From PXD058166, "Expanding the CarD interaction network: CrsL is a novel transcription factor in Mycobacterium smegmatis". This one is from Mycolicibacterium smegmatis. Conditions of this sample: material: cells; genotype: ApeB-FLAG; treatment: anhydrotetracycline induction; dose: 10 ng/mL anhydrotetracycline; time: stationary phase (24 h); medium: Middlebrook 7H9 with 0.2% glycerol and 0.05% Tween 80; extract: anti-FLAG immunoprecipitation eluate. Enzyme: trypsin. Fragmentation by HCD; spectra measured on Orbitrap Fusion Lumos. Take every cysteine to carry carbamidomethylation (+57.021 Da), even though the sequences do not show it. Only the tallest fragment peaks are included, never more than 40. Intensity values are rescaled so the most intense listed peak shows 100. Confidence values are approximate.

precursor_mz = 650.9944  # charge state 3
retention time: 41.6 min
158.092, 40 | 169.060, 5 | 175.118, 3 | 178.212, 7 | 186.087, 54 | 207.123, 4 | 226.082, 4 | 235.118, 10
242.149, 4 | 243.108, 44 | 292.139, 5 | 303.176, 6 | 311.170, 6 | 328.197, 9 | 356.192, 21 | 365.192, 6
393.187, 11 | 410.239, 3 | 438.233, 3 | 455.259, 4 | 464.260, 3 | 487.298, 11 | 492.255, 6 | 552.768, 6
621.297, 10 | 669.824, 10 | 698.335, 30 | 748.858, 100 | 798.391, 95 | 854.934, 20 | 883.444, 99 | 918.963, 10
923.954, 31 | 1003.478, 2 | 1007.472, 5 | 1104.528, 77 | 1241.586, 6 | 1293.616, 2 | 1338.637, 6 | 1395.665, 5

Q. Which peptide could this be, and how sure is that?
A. NAGLVTGPHPDEFEALAGR (almost certain)

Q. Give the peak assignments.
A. 748.858 is y14(2+), 883.444 is y17(2+), 798.391 is y15(2+), 1104.528 is y10, 186.087 is b2, 243.108 is b3, 158.092 is a2, 698.335 is y13(2+), 356.192 is b4, 854.934 is y16(2+), 487.298 is y5, 393.187 is int. TGPH, 918.963 is y18(2+), 235.118 is int. PH, 621.297 is y11(2+), 669.824 is y12(2+), 328.197 is a4, 1241.586 is y11, 1338.637 is y12, 303.176 is y3, 552.768 is y10(2+), 292.139 is int. GPH, 169.060 is b2-NH3, 1007.472 is y9, 1395.665 is y13, 207.123 is int. PH-CO, 226.082 is b3-NH3, 242.149 is int. AGL, 455.259 is b5, 175.118 is y1, 438.233 is b5-NH3

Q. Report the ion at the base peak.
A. That's y14(2+) at m/z 748.858, in other words the last 14 residues (TGPHPDEFEALAGR), charge 2+.